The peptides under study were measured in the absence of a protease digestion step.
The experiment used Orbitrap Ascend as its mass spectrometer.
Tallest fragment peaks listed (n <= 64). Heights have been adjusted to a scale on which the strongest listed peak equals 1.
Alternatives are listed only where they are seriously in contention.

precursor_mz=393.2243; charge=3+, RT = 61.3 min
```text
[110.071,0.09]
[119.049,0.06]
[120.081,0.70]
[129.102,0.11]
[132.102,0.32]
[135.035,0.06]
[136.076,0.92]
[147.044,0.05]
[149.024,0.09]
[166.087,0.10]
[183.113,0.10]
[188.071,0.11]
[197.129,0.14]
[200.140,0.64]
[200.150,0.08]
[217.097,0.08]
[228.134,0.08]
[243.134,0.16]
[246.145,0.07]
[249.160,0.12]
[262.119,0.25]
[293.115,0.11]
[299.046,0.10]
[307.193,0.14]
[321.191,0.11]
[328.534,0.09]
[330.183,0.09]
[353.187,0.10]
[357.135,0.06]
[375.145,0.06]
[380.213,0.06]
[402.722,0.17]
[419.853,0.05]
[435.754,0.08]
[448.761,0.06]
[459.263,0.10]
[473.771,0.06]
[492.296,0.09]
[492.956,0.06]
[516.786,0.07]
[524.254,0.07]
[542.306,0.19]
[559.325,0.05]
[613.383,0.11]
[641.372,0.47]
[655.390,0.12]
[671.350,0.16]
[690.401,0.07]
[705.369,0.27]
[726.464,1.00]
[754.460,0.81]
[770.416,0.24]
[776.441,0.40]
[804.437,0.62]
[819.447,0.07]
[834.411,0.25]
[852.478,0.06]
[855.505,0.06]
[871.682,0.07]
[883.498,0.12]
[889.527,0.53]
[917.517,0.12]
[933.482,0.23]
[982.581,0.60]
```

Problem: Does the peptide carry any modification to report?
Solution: Modifications to report: none.

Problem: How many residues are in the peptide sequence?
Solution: Peptide length = 9 residues.

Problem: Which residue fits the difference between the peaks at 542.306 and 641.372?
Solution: Between the peaks lies a gap of 99.066, matching valine (V), for which the residue mass is 99.068.

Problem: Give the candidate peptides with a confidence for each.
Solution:
#1 KRQEVIYEL (almost certain, 99%)

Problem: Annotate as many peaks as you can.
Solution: y1 132.10 | b4 542.31 | b5 641.37 | b5++ 321.19 | b6 754.46 | b7 917.52 | b7++ 459.26 | y2-H2O 243.13 | a6 726.46 | a7 889.53 | immonium Y 136.08

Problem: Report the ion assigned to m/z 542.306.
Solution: m/z 542.306 is assigned as b4, that is, the first 4 residues (KRQE), charge 1+.